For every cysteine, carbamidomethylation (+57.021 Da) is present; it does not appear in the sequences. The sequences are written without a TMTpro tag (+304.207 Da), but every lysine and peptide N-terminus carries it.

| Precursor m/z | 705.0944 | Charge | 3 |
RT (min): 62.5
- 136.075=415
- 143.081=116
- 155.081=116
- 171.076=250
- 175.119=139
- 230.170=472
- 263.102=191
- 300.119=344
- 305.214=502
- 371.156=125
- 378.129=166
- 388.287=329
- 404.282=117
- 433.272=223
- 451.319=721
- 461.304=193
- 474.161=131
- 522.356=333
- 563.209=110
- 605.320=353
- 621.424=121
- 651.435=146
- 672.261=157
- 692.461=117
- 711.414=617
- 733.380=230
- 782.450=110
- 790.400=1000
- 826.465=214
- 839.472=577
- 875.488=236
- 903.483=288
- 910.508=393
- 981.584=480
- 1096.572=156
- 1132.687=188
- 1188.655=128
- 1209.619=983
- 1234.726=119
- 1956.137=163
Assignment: KEN[Deamidated]GPVVETVK - tentative, 60%; else VEKQVNDAVAK - doubtful, 15%
More than one peptide fits the precursor and some of the fragments.
Observed mass: 2112.261 Da
Fragment matches (first sequence): 451.319 y1, 651.435 y3, 1132.687 y8, 981.584 b3, 1234.726 b6, 782.450 b9^2, 305.214 cleaved tag

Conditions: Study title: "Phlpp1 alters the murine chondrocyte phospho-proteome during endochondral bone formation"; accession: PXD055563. Sample source (organism): Mus musculus. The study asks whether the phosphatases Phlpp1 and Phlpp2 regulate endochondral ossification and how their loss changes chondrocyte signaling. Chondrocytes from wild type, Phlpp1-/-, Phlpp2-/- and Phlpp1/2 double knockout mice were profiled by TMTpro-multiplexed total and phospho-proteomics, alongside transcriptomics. Conditions of this sample: material: chondrocytes; extract: total protein (unenriched); fraction: 03. Proteolysis was carried out with trypsin. The instrument in this experiment was Orbitrap Fusion Lumos.